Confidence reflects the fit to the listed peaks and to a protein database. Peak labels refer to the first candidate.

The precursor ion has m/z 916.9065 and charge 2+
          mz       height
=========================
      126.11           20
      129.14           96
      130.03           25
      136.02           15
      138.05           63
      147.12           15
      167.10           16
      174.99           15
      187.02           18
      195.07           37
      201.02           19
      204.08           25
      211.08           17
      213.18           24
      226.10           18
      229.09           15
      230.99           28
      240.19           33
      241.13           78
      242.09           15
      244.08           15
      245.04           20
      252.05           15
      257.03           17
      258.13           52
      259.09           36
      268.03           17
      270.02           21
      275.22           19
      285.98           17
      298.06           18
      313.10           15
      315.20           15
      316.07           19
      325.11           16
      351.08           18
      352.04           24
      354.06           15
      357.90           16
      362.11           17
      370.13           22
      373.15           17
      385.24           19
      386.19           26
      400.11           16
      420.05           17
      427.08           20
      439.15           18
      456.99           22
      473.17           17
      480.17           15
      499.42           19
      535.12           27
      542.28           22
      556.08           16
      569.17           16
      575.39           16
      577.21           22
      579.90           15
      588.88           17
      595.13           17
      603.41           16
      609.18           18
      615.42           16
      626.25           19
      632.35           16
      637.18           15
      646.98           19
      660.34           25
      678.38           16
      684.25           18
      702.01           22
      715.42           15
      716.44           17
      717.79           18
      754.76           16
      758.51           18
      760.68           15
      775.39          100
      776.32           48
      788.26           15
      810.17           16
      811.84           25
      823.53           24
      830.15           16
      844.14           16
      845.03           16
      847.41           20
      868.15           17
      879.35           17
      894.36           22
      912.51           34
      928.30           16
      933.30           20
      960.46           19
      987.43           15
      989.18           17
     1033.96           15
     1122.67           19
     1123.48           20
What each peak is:
129.14 → y(1)-H2O
147.12 → y(1)
201.02 → a(2)
211.08 → b(2)-H2O
229.09 → b(2)
258.13 → y(2)-NH3
275.22 → y(2)
385.24 → y(3)-H2O
473.17 → b(4)
577.21 → y(5)
678.38 → y(6)
775.39 → y(7)
776.32 → y(7) M+1
823.53 → b(8)-H3PO4
868.15 → prec-H3PO4 2+
912.51 → y(8)
960.46 → b(9)-H3PO4
1122.67 → y(10)
Suggested sequence: LDEDAS(+79.97)PLHPTSSQQK, 99%
Modifications: phosphorylation on S6 | Chemical formula: C73H118N21O32P | Matched intensity: 26% | Species: Mus musculus | Order not shown by the fragments: L1-D2, E3-D4, A5-S6, P7-L8, S12-Q14

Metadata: The sample material stems from Mus musculus. Mass spectrometer used: Orbitrap Fusion Lumos. Fragment m/z values are accurate only to about 0.5.